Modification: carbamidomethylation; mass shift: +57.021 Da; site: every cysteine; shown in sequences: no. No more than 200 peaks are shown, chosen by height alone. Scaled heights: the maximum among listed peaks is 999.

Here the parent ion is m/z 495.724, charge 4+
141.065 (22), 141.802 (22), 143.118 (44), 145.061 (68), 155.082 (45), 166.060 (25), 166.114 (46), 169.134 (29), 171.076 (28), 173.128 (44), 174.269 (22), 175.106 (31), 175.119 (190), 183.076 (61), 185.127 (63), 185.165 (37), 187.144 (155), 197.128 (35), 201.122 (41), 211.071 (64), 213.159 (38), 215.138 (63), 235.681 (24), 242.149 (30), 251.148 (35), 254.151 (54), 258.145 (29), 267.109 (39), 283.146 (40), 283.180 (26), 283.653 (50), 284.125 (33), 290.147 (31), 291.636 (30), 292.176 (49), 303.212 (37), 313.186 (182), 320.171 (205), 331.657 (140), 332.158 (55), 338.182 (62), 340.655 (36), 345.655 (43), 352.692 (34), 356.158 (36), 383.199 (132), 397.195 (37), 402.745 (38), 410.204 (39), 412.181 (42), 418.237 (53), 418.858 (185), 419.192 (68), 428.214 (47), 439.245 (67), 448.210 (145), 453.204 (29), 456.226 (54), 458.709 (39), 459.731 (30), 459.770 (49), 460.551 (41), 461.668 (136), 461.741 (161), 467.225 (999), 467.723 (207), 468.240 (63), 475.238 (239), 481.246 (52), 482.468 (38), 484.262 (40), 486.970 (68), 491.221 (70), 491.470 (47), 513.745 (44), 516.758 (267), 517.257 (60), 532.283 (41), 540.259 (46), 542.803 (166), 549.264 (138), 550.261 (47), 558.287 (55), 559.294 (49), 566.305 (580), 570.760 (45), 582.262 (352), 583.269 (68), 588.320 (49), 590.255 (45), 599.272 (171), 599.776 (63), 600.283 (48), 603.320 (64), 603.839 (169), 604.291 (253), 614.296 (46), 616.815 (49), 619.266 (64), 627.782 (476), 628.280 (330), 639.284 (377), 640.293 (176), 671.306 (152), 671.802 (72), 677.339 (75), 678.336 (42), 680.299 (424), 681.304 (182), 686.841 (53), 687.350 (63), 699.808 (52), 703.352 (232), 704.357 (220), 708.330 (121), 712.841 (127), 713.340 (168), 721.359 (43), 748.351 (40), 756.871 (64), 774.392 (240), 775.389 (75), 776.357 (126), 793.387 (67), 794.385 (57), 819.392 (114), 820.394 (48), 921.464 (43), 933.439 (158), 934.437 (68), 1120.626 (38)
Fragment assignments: 175.119: y1+, 291.636: b4++, 292.176: a2+, 320.171: b2+, 338.182: y2+, 418.858: y11+++, 419.192: y11+++ iso1, 439.245: a3+, 456.226: y7++, 475.238: y3+, 491.221: precursor-H2O++++, 491.470: precursor-NH3++++, 513.745: y8++, 570.760: y9++, 582.262: b4+, 583.269: b4+ iso1, 599.272: y10++, 599.776: y10++ iso1, 600.283: y10++ iso2, 604.291: y4+, 619.266: y11-NH3++, 627.782: y11++, 628.280: y11++ iso1, 639.284: b5+, 640.293: b5+ iso1, 671.306: y12++, 671.802: y12++ iso1, 699.808: y13++, 703.352: y5+, 774.392: y6+, 775.389: y6+ iso1
Sequence: RYFDGSGGNN(deam)HAVEHYR (likely); else RYFDGSGGN(deam)NHAVEHYR (long shot)
Taxon: Homo sapiens

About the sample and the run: Species: Homo sapiens. The sample: strain: U2OS; material: whole cell lysate; method: SILAC (light vs heavy arginine), Q Exactive Top10 DDA. Proteins were digested with trypsin. Fragmentation = HCD.